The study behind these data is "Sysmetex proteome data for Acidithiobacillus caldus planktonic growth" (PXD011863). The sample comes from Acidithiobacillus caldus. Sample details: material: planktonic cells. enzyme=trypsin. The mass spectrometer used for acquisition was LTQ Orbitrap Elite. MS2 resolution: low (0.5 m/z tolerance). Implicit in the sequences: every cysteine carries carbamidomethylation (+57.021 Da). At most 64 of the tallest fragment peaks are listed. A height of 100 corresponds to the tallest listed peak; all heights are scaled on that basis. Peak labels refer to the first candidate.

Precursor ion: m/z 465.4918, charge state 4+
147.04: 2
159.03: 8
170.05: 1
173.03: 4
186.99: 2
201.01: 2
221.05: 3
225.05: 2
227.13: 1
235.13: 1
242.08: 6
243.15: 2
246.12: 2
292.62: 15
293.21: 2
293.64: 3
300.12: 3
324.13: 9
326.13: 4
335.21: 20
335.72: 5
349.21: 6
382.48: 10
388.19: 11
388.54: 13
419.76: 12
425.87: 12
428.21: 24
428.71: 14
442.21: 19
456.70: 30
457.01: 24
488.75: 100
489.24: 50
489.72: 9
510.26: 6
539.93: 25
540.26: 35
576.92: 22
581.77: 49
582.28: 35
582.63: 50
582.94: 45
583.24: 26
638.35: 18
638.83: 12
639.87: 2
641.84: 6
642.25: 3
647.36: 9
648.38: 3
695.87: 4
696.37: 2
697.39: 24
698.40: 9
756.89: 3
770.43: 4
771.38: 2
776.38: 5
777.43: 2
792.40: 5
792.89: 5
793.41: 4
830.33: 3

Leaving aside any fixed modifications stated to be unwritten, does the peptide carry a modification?
No, nothing to report.

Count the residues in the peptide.
15 amino acid residues.

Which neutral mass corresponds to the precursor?
Subtract 1.00728 from the m/z and multiply the result by 4: 1857.938 Da.

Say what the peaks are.
- 147.04: y1+
- 159.03: imm W
- 242.08: b2+
- 292.62: b5++
- 324.13: y5++
- 349.21: b6++
- 388.54: y9+++ or y6++
- 442.21: b7++
- 488.75: y8++
- 510.26: y4+
- 540.26: y13+++
- 581.77: y9++
- 582.63: y14+++
- 638.35: y10++
- 647.36: y5+
- 648.38: y5+ isotope
- 695.87: y11++
- 697.39: b6+
- 698.40: b6+ isotope
- 756.89: b12++
- 776.38: y6+
- 777.43: y6+ isotope
- 792.40: b13++

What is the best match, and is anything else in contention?
LQRADLWSLEHYAEK
Confidence: very high

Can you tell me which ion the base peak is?
m/z 488.75 = y8++; the last 8 residues (SLEHYAEK), charge 2+.

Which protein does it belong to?
DUF3501 domain-containing protein (BAE27_10415, A0A1E7YLF5), residues 4 to 18.